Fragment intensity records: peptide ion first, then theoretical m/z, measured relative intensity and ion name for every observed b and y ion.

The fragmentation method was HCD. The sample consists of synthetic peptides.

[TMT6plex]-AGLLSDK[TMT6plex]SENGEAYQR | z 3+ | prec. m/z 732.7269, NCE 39
175.119 <100> (y1), 301.207 <50> (b1), 303.178 <14> (y2), 358.229 <49> (b2), 466.241 <14> (y3), 471.313 <71> (b3), 537.278 <58> (y4), 572.361 <24> (b7++), 584.397 <35> (b4), 615.877 <10> (b8++)
671.429 <12> (b5), 680.398 <25> (b9++), 705.862 <80> (y10++), 723.342 <15> (y6), 737.419 <15> (b10++), 763.376 <6> (y11++), 765.930 <15> (b11++), 786.456 <57> (b6), 806.892 <11> (y12++), 830.451 <51> (b12++)
837.385 <22> (y7), 863.434 <11> (y13++), 865.970 <26> (b13++), 919.976 <3> (y14++), 947.502 <7> (b14++), 948.487 <16> (y15++), 966.428 <6> (y8), 1011.531 <20> (b15++), 1053.460 <13> (y9), 1410.718 <2> (y10)

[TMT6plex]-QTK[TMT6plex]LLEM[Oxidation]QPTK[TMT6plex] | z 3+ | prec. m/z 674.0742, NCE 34
287.692 <9> (y3++), 358.229 <12> (b1), 376.276 <22> (y1), 408.771 <14> (b3++), 459.276 <3> (b2), 465.313 <30> (b4++), 477.323 <11> (y2), 521.855 <44> (b5++), 574.376 <100> (y3), 586.376 <73> (b6++)
659.894 <19> (b7++), 702.435 <9> (y4), 723.923 <25> (b8++), 816.534 <2> (b3), 831.997 <3> (y10++), 849.470 <3> (y5), 929.618 <2> (b4), 978.513 <2> (y6), 1042.703 <2> (b5)

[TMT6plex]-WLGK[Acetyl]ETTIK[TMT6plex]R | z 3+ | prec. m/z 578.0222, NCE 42
175.119 <100> (y1), 266.692 <6> (y2++), 323.234 <5> (y3++), 373.758 <6> (y4++), 416.250 <85> (b1), 424.282 <49> (y5++), 529.334 <47> (b2), 532.377 <7> (y2), 573.856 <6> (y7++), 586.355 <24> (b3)
602.367 <43> (y8++), 645.461 <6> (y3), 658.909 <69> (y9++), 746.509 <8> (y4), 756.461 <50> (b4), 847.556 <14> (y5), 885.503 <31> (b5), 976.599 <15> (y6), 986.551 <12> (b6), 1087.599 <14> (b7)
1146.704 <7> (y7), 1203.726 <36> (y8), 1316.810 <19> (y9)

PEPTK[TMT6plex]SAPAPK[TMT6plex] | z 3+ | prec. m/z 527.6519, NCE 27
227.103 <30> (b2), 237.168 <3> (y2++), 321.213 <16> (y4++), 376.276 <3> (y1), 391.734 <13> (b5++), 435.250 <4> (b6++), 470.769 <85> (b7++), 473.328 <39> (y2), 519.295 <5> (b8++), 544.366 <4> (y3)
554.814 <11> (b9++), 578.876 <5> (y7++), 629.400 <3> (y8++), 641.418 <100> (y4), 677.927 <56> (y9++), 712.456 <4> (y5), 742.448 <6> (y10++), 799.488 <5> (y6), 940.530 <6> (b7)

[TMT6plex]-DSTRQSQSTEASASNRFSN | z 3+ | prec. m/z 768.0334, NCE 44
133.061 <22> (y1), 220.093 <14> (y2), 345.197 <98> (b1), 409.222 <9> (b5++), 432.229 <34> (b2), 452.738 <8> (b6++), 516.767 <17> (b7++), 523.262 <7> (y4), 533.277 <37> (b3), 560.283 <17> (b8++)
610.807 <24> (b9++), 637.305 <7> (y5), 675.328 <100> (b10++), 689.378 <20> (b4), 710.847 <54> (b11++), 724.337 <15> (y6), 754.363 <52> (b12++), 789.881 <14> (b13++), 795.374 <10> (y7), 833.398 <8> (b14++)
882.406 <19> (y8), 890.419 <13> (b15++), 953.444 <20> (y9), 979.452 <4> (y18++), 1082.486 <10> (y10), 1270.566 <8> (y12)

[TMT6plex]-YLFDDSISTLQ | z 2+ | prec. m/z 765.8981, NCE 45
147.076 <68> (y1), 260.160 <13> (y2), 393.234 <81> (b1), 506.318 <65> (b2), 653.386 <31> (b3), 768.413 <47> (b4), 883.440 <100> (b5), 970.472 <37> (b6), 1083.556 <2> (b7)

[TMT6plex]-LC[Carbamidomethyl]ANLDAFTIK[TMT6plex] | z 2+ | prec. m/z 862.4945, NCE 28
343.254 <59> (b1), 376.276 <100> (y1), 489.360 <28> (y2), 503.285 <26> (b2), 574.322 <17> (b3), 590.407 <29> (y3), 688.365 <20> (b4), 691.371 <2> (y10++), 737.476 <18> (y4), 801.449 <19> (b5)
808.513 <80> (y5), 916.476 <74> (b6), 923.540 <19> (y6), 987.513 <12> (b7), 1036.624 <6> (y7), 1134.582 <11> (b8), 1150.667 <9> (y8), 1221.704 <7> (y9), 1235.629 <9> (b9), 1348.713 <7> (b10)
1381.735 <10> (y10)

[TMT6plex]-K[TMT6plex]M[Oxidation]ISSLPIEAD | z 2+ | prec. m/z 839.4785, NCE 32
134.045 <11> (y1), 205.082 <4> (y2), 334.124 <6> (y3), 447.209 <1> (y4), 511.309 <38> (b5++), 544.261 <27> (y5), 567.852 <100> (b6++), 587.428 <7> (b1), 616.378 <19> (b7++), 657.345 <2> (y6)
672.920 <34> (b8++), 734.464 <3> (b2), 737.441 <39> (b9++), 772.960 <13> (b10++), 831.409 <2> (y8), 847.548 <2> (b3), 934.580 <3> (b4), 1021.612 <11> (b5), 1134.696 <23> (b6), 1344.833 <2> (b8)

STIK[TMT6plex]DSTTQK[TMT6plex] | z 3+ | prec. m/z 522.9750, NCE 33
189.087 <26> (b2), 252.671 <8> (y2++), 303.195 <16> (y3++), 330.218 <10> (b4++), 376.276 <83> (y1), 387.732 <8> (b5++), 504.334 <96> (y2), 605.382 <100> (y3), 633.377 <63> (y7++), 659.429 <13> (b4)
689.919 <23> (y8++), 706.430 <65> (y4), 774.456 <32> (b5), 793.462 <13> (y5), 861.488 <18> (b6), 908.489 <13> (y6), 962.536 <8> (b7)

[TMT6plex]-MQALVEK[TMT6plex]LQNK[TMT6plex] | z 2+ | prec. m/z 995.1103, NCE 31
361.211 <45> (b1), 376.276 <34> (y1), 489.269 <67> (b2), 490.319 <32> (y2), 560.306 <71> (b3), 618.377 <69> (y3), 673.390 <85> (b4), 686.425 <35> (b8++), 731.461 <58> (y4), 772.459 <100> (b5)
807.476 <55> (b10++), 815.009 <76> (y10++), 901.501 <62> (b6), 1088.719 <81> (y5), 1217.762 <94> (y6), 1258.759 <61> (b7), 1316.830 <79> (y7), 1371.843 <57> (b8), 1429.914 <77> (y8), 1499.902 <45> (b9)
1500.951 <85> (y9), 1613.945 <48> (b10), 1629.010 <57> (y10)